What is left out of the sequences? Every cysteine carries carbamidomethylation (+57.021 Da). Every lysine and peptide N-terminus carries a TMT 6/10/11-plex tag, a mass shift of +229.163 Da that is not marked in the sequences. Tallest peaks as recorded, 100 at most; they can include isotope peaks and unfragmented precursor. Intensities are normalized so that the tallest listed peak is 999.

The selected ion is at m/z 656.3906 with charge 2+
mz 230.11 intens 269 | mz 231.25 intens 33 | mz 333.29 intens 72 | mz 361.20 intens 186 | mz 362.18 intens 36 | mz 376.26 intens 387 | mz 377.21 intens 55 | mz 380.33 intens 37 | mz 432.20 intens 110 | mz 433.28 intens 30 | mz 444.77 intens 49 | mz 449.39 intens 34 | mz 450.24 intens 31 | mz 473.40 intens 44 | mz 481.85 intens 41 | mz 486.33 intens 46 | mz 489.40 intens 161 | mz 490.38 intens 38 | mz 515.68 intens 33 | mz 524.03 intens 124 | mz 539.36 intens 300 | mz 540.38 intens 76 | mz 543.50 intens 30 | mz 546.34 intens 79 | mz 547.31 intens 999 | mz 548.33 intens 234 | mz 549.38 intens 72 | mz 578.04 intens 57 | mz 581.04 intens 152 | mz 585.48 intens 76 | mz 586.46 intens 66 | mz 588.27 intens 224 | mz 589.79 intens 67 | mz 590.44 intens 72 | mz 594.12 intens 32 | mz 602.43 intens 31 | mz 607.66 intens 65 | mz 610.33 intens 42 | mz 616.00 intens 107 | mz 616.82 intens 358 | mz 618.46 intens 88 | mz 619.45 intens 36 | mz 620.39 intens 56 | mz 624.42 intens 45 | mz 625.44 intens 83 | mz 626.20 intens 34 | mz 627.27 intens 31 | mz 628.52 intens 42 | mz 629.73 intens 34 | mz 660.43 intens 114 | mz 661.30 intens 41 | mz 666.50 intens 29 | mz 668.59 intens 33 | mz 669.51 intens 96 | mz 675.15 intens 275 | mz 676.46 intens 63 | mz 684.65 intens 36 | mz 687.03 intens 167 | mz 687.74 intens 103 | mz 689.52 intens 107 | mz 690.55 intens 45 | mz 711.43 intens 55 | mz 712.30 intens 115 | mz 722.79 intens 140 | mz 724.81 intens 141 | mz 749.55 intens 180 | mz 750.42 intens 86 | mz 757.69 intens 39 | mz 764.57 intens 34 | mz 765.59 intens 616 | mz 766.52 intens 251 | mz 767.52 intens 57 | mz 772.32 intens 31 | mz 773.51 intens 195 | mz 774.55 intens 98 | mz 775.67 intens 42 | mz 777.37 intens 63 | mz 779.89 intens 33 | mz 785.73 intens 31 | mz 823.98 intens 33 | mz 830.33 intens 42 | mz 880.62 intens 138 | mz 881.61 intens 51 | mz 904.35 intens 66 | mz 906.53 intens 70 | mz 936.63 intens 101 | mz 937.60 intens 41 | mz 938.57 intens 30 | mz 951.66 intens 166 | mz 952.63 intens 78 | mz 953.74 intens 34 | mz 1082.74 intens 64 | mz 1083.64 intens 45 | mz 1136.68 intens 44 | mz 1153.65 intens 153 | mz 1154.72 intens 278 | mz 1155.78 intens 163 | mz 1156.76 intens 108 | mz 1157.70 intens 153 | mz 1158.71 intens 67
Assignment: MADILYK [confident, 98%]
Mods: only the fixed ones | Elemental formula: C55[13C]8H104N10[15N]2O15S | Calculated monoisotopic mass: 1310.7674 Da | Share of listed intensity explained: 41% | Cleavages seen: 6 of 6 | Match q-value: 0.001 | Source protein: Putative rubisco expression protein CfxQ (cfxQ, A0A0K1IK19) | Position in protein: 82-88 | Protein's organism: Pelagomonas calceolata | Observed mass: 1310.767 Da | Order not fixed by the main ion series: none
Peak labels: 547.31 is b3, 765.59 is y4, 376.26 is y1, 539.36 is y2, 766.52 is y4 isotope, 548.33 is b3 isotope, 773.51 is b5, 361.20 is b1, 951.66 is y6, 880.62 is y5, 660.43 is b4, 432.20 is b2, 936.63 is b6, 774.55 is b5 isotope, 952.63 is y6 isotope, 540.38 is y2 isotope, 333.29 is a1, 377.21 is y1 isotope, 881.61 is y5 isotope, 937.60 is b6 isotope, 661.30 is b4 isotope, 362.18 is b1 isotope, 433.28 is b2 isotope

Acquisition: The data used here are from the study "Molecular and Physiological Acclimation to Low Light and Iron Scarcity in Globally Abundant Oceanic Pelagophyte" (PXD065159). The biological material was derived from Pelagomonas calceolata. Proteolysis: trypsin. MS2 spectra: CID, acquired on LTQ Orbitrap Velos. Expect fragment mass errors of up to 0.5 m/z.